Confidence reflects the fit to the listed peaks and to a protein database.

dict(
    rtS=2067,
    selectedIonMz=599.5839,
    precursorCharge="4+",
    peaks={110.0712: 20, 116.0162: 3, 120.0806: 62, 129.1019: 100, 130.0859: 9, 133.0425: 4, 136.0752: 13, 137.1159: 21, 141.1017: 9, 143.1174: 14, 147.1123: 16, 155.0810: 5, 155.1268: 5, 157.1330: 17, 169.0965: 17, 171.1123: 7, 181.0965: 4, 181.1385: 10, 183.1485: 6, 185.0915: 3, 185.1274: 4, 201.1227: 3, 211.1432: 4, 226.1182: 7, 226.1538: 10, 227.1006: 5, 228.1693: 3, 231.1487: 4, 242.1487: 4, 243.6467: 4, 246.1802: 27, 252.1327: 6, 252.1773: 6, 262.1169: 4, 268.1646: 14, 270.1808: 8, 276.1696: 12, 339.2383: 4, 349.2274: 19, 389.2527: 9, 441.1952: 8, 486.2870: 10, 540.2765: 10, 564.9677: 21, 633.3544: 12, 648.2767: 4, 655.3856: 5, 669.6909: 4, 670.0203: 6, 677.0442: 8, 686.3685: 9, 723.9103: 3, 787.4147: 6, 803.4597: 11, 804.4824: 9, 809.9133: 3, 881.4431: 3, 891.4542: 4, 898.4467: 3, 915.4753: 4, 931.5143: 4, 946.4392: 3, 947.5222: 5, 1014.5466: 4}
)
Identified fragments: [(147.1123, "y(1) +K"), (246.1802, "y(2) +V"), (686.3685, "y(6)"), (787.4147, "y(7) +T"), (915.4753, "y(8) +Q"), (1014.5466, "y(9) +V"), (891.4542, "y(16)²⁺"), (669.6909, "y(18)³⁺ +PK"), (276.1696, "b(2) +FK"), (389.2527, "b(3) +L"), (129.1019, "y(1)-H2O"), (130.0859, "y(1)-NH3"), (228.1693, "y(2)-H2O"), (898.4467, "y(8)-NH3"), (339.2383, "int(KLP)"), (441.1952, "int(PEVD)"), (120.0806, "Imm-F"), (670.0203, "y(18)³⁺ iso1")]
Call: FKLPKFNFSGSKVQTPEVDVK, 90%
PTMs: none
Chemical formula: C112H175N27O31
Calculated mass: 2394.2947 Da
Precursor mass error: +4.9 ppm
Intensity explained: 44%
Bond coverage: 9 of 20
Organism: Homo sapiens
Neutral mass: 2394.306 Da

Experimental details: The sample was sourced from Homo sapiens. The sample: material: primary proximal tubular epithelial cells; method: SILAC spike-in (heavy reference), Q Exactive. The fragments were produced by HCD.